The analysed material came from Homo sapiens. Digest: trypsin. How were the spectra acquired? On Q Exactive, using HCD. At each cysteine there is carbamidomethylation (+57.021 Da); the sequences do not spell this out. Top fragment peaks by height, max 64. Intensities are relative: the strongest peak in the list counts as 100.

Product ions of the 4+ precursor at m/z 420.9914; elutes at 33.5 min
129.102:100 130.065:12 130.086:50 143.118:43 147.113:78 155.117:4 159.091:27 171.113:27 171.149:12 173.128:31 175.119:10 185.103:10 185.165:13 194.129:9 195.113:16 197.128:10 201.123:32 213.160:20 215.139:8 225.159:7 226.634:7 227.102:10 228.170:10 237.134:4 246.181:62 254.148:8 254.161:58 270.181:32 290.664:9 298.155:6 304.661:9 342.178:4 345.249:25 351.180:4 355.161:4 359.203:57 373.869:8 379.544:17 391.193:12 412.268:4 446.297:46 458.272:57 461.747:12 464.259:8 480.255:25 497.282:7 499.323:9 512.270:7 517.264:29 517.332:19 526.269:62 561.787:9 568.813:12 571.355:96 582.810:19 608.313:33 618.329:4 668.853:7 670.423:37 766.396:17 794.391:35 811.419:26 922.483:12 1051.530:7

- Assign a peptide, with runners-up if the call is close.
  1. PRPEQWKEIATVVK: 99%

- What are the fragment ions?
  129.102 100 y1-H2O
130.065 12 ?
130.086 50 y1-NH3
143.118 43 ?
147.113 78 y1
155.117 4 ?
159.091 27 imm. W
171.113 27 ?
171.149 12 ?
173.128 31 y3 2+
175.119 10 ?
185.103 10 ?
185.165 13 ?
194.129 9 ?
195.113 16 ?
197.128 10 ?
201.123 32 internal TV
213.160 20 ?
215.139 8 y4-NH3 2+
225.159 7 ?
226.634 7 ?
227.102 10 internal PE
228.170 10 y2-H2O
237.134 4 b2-NH3
246.181 62 y2
254.148 8 ?
254.161 58 b2
270.181 32 ?
290.664 9 ?
298.155 6 ?
304.661 9 b5 2+
342.178 4 ?
345.249 25 y3
351.180 4 b8 3+
355.161 4 internal PEQ
359.203 57 ?
373.869 8 ?
379.544 17 ?
391.193 12 ?
412.268 4 ?
446.297 46 y4
458.272 57 ?
461.747 12 b7 2+
464.259 8 ?
480.255 25 b4
497.282 7 ?
499.323 9 y5-H2O
512.270 7 ?
517.264 29 b8-H2O 2+
517.332 19 y5
526.269 62 b8 2+
561.787 9 ?
568.813 12 ?
571.355 96 ?
582.810 19 b9 2+
608.313 33 b5
618.329 4 b10 2+
668.853 7 b11 2+
670.423 37 ?
766.396 17 a6
794.391 35 b6
811.419 26 ?
922.483 12 b7
1051.530 7 b8

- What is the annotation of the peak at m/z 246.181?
  The ion y2 accounts for m/z 246.181: the last 2 residues (VK), charge 1+.

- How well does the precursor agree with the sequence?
  Since the calculated m/z is 420.9912, the error works out to +0.4 ppm.

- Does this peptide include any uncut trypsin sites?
  1 left uncut: after K7.

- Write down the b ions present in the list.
  b2, b4, b5, b6, b7, b8, b9, b10 and b11.